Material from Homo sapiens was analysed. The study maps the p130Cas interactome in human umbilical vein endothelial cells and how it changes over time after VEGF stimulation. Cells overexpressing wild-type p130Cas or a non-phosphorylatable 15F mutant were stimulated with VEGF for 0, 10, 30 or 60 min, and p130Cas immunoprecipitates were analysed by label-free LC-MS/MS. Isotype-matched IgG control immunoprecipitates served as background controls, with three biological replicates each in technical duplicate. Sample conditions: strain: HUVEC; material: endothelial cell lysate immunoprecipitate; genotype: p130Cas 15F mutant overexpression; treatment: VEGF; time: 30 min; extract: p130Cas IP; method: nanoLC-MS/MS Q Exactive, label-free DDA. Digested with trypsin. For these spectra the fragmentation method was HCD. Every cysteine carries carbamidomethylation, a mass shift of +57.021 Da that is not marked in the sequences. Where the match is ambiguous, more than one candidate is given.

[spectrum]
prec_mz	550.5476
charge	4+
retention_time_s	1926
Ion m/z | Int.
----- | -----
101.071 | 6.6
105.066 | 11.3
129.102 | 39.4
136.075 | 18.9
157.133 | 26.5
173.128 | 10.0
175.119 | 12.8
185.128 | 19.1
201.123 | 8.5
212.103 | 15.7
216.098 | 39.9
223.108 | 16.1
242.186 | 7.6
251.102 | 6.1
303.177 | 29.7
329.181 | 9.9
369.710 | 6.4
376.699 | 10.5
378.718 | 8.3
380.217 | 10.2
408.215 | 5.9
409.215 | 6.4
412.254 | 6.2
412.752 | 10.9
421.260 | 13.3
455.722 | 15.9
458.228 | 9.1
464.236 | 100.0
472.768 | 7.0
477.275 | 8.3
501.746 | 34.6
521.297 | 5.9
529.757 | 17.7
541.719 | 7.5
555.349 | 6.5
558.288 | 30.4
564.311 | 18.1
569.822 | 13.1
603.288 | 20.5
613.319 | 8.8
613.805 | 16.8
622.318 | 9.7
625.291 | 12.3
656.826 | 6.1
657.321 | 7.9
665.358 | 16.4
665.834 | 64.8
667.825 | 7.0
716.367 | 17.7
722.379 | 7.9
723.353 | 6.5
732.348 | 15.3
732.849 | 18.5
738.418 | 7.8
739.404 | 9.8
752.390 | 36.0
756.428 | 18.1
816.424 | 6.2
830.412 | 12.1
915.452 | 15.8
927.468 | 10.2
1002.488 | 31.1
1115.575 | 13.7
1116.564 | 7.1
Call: LKEALNSLSQLSYSTSSSKR (99%)
Molecular formula: C93H159N27O34
Error: +3.2 ppm
Source protein: Ankycorbin (RAI14, Q9P0K7)
Residues: 894-913
Organism: Homo sapiens
Precursor neutral mass: 2198.161 Da
Order not shown by the fragments: L1-K2, E3-L5, N6-S7, S17-K19
Peak assignments:
- 665.834: y12^2
- 216.098: int SQ
- 752.390: y7
- 501.746: y9^2
- 1002.488: y9
- 558.288: y10^2
- 157.133: int AL-28
- 185.128: int AL
- 136.075: Imm-Y
- 564.311: y5
- 756.428: b7
- 613.805: y11-17^2
- 665.358: y6
- 223.108: int SY-28
- 915.452: y8
- 1115.575: y10
- 175.119: y1
- 376.699: y7^2
- 173.128: int SL-28
- 329.181: int KEA
- 739.404: b7-17
- 622.318: y11^2
- 458.228: y8^2
- 613.319: y11-18^2
- 201.123: int SL
- 477.275: y4
- 378.718: b7^2
- 722.379: y13^2
- 657.321: y12-17^2
- 738.418: b7-18
- 242.186: b2
- 101.071: Imm-Q
- 555.349: b5
- 369.710: b7-18^2
- 251.102: int SY
- 656.826: y12-18^2